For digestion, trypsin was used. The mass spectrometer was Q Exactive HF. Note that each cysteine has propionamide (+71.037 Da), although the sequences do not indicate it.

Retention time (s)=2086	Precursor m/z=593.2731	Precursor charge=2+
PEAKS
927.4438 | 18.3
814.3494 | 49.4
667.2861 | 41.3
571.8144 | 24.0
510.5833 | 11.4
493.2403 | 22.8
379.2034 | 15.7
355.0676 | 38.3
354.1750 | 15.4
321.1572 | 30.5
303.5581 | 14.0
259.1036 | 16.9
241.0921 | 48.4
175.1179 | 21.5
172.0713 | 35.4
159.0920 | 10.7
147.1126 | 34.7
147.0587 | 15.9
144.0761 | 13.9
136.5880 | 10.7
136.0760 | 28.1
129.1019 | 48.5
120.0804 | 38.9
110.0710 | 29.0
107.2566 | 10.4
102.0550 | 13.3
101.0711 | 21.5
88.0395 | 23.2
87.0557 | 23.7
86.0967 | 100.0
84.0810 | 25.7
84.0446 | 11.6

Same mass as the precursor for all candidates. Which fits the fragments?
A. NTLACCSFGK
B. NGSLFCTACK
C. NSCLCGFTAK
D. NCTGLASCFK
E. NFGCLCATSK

The answer is B, NGSLFCTACK.

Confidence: 0.99
Assigned peaks: [(147.1126, "y1+ +K"), (321.1572, "y2+ +C"), (493.2403, "y4+ +TA"), (667.2861, "y5+ +C"), (814.3494, "y6+ +F"), (927.4438, "y7+ +L"), (172.0713, "b2+ +NG"), (259.1036, "b3+ +S"), (129.1019, "y1-H2O+"), (241.0921, "b3-H2O+"), (354.1750, "b4-H2O+"), (87.0557, "a1+"), (144.0761, "a2+"), (84.0810, "imm K-NH3"), (86.0967, "imm L/I"), (120.0804, "imm F")]